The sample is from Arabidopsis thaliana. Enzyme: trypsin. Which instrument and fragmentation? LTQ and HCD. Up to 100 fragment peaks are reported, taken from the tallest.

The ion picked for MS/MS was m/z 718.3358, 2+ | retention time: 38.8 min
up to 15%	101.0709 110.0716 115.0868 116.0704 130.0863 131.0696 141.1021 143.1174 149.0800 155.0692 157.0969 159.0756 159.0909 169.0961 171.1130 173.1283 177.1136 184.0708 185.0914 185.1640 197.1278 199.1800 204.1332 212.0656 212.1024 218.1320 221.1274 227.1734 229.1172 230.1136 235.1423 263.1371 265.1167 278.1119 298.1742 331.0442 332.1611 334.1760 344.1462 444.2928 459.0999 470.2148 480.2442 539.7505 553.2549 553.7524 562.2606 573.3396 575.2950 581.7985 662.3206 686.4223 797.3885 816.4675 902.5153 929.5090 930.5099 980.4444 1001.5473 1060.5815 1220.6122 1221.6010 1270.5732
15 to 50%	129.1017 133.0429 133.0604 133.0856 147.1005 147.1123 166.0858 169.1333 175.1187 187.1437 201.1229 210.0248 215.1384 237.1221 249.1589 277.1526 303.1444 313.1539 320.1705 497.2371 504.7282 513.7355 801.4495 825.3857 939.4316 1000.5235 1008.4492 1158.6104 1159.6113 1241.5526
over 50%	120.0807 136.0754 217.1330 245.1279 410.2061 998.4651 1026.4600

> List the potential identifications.
YRPASSYNSPFF (0.99)

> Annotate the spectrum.
166.0858 is y1 | 313.1539 is y2 | 410.2061 is y3 | 497.2371 is y4 | 320.1705 is b2 | 575.2950 is b5 | 662.3206 is b6 | 825.3857 is b7 | 939.4316 is b8 | 470.2148 is b8++ | 1026.4600 is b9 | 513.7355 is b9++ | 562.2606 is b10++ | 1270.5732 is b11 | 303.1444 is b2-NH3 | 1008.4492 is b9-H2O | 504.7282 is b9-H2O++ | 553.2549 is b10-H2O++ | 553.7524 is b10-NH3++ | 797.3885 is a7 | 998.4651 is a9 | 332.1611 is internal-SPF | 120.0807 is immonium F | 136.0754 is immonium Y

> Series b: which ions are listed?
b2, b5, b6, b7, b8, b9, b10 and b11.

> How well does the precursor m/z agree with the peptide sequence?
That is an error of +0.2 ppm, since the calculated m/z is 718.3357.

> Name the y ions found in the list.
y1, y2, y3 and y4.

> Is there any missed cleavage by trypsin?
None.